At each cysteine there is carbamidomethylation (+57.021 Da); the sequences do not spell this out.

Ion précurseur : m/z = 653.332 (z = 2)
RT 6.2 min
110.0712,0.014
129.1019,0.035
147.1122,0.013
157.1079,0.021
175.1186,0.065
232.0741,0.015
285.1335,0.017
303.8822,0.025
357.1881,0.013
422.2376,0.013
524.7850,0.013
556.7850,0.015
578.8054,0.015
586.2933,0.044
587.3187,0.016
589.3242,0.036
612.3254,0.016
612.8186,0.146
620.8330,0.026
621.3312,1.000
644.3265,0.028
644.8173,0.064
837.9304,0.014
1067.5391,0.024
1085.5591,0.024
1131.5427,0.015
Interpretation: RAEEQM[+15.9949]LKER
Assignment confidence: 0.60
Other contenders: none found
Observed mass: 1304.649 Da
Matched peaks:
157.1079 y1-H2O+
175.1186 y1+
357.1881 b3+
621.3312 p-CH4SO++
644.3265 p-H2O++
644.8173 p-NH3++
1085.5591 y9-CH4SO+
1131.5427 b9+

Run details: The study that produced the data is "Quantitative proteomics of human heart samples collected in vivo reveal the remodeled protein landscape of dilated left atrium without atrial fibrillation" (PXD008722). The sample was obtained from Homo sapiens. Sample conditions: material: right atrium biopsy; clinical group: mitral valve regurgitation; fraction: 11. Digestion enzyme: trypsin. Tandem mass spectra were obtained on Q Exactive by means of HCD fragmentation.